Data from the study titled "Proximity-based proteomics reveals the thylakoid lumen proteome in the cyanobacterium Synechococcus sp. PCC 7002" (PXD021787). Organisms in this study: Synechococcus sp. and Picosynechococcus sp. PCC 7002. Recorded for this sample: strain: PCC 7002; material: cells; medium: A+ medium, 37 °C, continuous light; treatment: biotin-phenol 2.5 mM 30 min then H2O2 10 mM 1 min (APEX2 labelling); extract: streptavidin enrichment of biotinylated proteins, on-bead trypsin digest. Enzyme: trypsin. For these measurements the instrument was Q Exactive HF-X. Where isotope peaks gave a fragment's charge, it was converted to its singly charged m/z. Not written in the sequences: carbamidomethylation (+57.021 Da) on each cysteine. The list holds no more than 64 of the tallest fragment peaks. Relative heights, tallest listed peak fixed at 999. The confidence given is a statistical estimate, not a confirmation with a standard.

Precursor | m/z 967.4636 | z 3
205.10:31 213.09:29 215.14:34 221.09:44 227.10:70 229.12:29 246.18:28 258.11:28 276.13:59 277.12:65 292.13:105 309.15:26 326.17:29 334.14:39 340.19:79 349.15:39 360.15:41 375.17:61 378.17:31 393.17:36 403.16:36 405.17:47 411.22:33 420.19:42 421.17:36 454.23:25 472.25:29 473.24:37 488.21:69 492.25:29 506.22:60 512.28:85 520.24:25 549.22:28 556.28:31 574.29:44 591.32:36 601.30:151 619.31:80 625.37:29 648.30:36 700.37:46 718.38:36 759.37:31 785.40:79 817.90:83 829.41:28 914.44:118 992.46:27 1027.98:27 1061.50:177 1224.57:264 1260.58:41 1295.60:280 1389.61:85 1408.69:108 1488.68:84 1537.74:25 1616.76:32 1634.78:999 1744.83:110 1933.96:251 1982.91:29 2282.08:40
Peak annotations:
| m/z | ion |
|---|---|
| 1634.78 | y(13) |
| 1295.60 | y(10) |
| 1224.57 | y(9) |
| 1061.50 | y(8) |
| 601.30 | b(6)-18 |
| 914.44 | y(7) |
| 1744.83 | y(14)-18 |
| 1408.69 | y(11) |
| 292.13 | YQ internal |
| 512.28 | y(4) |
| 817.90 | y(13)^2 |
| 619.31 | b(6) |
| 340.19 | PEL internal |
| 785.40 | y(6) |
| 227.10 | PE internal |
| 488.21 | b(5)-18 |
| 277.12 | FE internal |
| 506.22 | b(5) |
| 276.13 | b(3) |
| 405.17 | b(4) |
| 700.37 | b(7)-18 |
| 221.09 | GY internal |
| 574.29 | PELAY internal |
| 420.19 | AGYQ internal |
| 360.15 | FET-18 internal |
| 2282.08 | y(19) |
| 334.14 | GFE internal |
| 349.15 | GYQ internal |
| 421.17 | EAGY internal |
| 648.30 | y(10)^2 |
| 718.38 | b(7) |
| 591.32 | a(6) |
| 215.14 | TL internal |
| 411.22 | PELA internal |
| 1616.76 | y(13)-18 |
| 378.17 | FET internal |
| 205.10 | GF internal |
| 625.37 | y(5) |
| 229.12 | VE internal |
| 1982.91 | y(16) |
| 829.41 | b(8)-18 |
| 246.18 | y(2) |
| 258.11 | EAG internal |
| 1537.74 | y(12) |
Sequence: AGFETLVEAGYQPELAYFECLHEVK (99%)
Formula: C133H194N30O41S
Bonds covered: 17 of 24
Precursor neutral mass: 2899.369 Da